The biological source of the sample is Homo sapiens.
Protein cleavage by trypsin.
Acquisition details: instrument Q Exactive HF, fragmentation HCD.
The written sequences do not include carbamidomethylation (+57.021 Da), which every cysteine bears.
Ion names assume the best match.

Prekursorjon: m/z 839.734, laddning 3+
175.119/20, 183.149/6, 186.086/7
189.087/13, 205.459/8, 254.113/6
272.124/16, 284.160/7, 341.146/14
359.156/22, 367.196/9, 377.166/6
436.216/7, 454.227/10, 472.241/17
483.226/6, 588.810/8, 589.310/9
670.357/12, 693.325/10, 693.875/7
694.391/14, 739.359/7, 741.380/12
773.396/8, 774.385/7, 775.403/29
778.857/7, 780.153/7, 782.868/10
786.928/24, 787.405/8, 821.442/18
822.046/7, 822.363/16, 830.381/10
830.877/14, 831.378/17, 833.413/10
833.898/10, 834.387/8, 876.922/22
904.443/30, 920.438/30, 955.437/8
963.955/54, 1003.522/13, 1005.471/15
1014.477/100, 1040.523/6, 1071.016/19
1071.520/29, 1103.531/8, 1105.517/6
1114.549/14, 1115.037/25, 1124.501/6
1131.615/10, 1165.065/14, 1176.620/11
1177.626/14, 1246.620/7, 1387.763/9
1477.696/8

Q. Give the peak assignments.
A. y1 +R (175.119) | y5 (670.357) | y6 +A (741.380) | y7 +Y (904.443) | y8 +V (1003.522) | y9 +K (1131.615) | y10 +D (1246.620) | y13 +GSS (1477.696) | y13 2+ (739.359) | y14 2+ +S (782.868) | y15 2+ +T (833.413) | y16 2+ +S (876.922) | y17 2+ +S (920.438) | y18 2+ +S (963.955) | y19 2+ +T (1014.477) | y20 2+ +L (1071.016) | y21 2+ +S (1114.549) | y22 2+ +T (1165.065) | b2 +ST (189.087) | b4 +TS (377.166) | y18-NH3 2+ (955.437) | y19-H2O 2+ (1005.471) | y21-H2O 2+ (1105.517) | b3-H2O (272.124) | b4-H2O (359.156) | b5-H2O (472.241) | b9-H2O (834.387) | y20 2+ iso1 (1071.520)

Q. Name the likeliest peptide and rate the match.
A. STTSLTSSSTSGSSDKVYAHQMVR
P(correct): 99%

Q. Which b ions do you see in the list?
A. b2 and b4.